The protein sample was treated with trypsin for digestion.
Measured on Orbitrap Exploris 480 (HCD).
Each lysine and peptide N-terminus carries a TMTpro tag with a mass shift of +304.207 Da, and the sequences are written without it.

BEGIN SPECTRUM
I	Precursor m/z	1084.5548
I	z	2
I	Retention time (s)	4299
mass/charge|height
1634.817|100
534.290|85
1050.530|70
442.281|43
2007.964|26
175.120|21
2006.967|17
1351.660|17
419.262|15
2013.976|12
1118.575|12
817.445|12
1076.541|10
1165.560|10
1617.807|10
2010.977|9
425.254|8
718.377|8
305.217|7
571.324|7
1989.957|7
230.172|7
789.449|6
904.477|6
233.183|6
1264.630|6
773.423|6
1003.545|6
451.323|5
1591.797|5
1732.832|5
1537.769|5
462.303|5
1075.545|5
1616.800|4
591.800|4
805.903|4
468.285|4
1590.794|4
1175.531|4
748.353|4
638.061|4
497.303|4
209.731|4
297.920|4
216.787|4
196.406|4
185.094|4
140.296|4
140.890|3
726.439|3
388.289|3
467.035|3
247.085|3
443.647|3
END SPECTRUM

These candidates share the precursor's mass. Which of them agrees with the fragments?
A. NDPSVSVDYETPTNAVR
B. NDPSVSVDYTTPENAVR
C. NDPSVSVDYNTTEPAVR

C; NDPSVSVDYNTTEPAVR. b and y ions with a match: 14 for A, 14 for B and 17 for C.

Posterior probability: 0.99
Identified fragments: y1 = 175.120; int PS = 185.094; intact tag = 305.217; b1 = 419.262; y4-17 = 425.254; y4 = 442.281; b2 = 534.290; y5 = 571.324; b4 = 718.377; y7 = 773.423; a5 = 789.449; b5 = 817.445; b6 = 904.477; b7 = 1003.545; y9 = 1050.530; p-18^2 = 1075.545; b8 = 1118.575; y10 = 1165.560; y11 = 1264.630; y12 = 1351.660; y14 = 1537.769; y15-18 = 1616.800; y15 = 1634.817; y16-17 = 1732.832